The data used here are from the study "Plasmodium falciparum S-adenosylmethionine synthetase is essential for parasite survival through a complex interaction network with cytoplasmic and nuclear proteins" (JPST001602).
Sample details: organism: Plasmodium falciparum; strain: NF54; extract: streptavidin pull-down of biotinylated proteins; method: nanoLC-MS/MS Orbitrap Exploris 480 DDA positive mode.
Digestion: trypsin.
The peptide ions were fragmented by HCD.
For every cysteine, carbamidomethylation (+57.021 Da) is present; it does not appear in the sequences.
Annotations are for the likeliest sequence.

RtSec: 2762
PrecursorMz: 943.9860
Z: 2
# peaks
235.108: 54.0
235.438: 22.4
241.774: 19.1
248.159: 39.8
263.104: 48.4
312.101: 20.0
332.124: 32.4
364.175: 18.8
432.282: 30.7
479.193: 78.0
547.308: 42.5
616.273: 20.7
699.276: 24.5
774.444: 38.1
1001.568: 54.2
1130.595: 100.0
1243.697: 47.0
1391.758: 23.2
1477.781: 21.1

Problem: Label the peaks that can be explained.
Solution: y10 at 1130.60; b4-18 at 479.19; y9 at 1001.57; a2 at 235.11; b2 at 263.10; y11 at 1243.70; y5 at 547.31; y2 at 248.16; y7 at 774.44; y4 at 432.28; y13 at 1477.78

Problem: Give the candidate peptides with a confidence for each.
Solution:
1. FDFSFIENINIDAITK, confident

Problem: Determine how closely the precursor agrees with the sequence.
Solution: Computed m/z 943.9804, giving +6.0 ppm error.

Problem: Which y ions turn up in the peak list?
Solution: y2, y4, y5, y7, y9, y10, y11 and y13.

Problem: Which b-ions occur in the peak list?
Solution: b2.